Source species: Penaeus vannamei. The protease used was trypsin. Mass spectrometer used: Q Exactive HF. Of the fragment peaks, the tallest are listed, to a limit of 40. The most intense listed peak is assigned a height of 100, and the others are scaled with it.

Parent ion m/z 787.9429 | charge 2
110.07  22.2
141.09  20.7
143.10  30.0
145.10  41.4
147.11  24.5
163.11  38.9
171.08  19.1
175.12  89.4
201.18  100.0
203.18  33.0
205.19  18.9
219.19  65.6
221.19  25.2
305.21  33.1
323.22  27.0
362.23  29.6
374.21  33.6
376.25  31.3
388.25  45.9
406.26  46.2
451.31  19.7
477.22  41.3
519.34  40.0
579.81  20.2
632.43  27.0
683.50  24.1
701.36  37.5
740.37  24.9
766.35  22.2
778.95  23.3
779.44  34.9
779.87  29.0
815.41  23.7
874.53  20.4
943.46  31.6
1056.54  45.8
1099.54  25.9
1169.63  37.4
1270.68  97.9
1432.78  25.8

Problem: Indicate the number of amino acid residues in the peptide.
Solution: 11 residues.

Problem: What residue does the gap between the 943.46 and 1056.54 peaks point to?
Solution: Between the peaks lies a gap of 113.08, matching leucine or isoleucine (L/I), for which the residue mass is 113.08.

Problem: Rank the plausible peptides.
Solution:
- (+304.21)-TIIQNPTEAQR: confident

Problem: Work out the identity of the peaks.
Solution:
175.12: y1
406.26: b1
1056.54: y9
519.34: b2
701.36: y6
1169.63: y10
779.44: precursor-NH3(2+)
374.21: y3
943.46: y8
632.43: b3
874.53: b5

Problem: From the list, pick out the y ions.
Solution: y1, y3, y6, y8, y9 and y10.

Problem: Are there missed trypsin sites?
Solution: There are none.